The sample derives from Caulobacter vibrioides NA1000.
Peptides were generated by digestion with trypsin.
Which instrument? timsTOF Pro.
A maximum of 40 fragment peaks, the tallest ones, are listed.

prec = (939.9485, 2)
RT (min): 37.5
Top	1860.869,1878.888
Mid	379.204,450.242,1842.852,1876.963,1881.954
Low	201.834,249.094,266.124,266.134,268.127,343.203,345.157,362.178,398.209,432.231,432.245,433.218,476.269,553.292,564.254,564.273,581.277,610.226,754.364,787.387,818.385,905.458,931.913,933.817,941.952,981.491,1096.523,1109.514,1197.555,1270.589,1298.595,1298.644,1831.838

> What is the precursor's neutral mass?
Using (m/z − 1.00728) × 2, the mass is 1877.882 Da.

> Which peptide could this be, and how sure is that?
QHLAMTTDNIYDTVEK
Conf.: 99%
Next best: -

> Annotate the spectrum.
| m/z | ion |
|---|---|
| 249.094 | b2-NH3 |
| 266.124 | b2 |
| 362.178 | b3-NH3 |
| 379.204 | b3 |
| 432.231 | b4-H2O |
| 433.218 | b4-NH3 |
| 450.242 | b4 |
| 476.269 | y4 |
| 553.292 | a5 |
| 564.254 | b5-NH3 |
| 581.277 | b5 |
| 754.364 | y6 |
| 981.491 | y8 |
| 1096.523 | y9 |
| 1197.555 | y10 |
| 1270.589 | b11-H2O |
| 1298.595 | y11 |
| 1878.888 | precursor |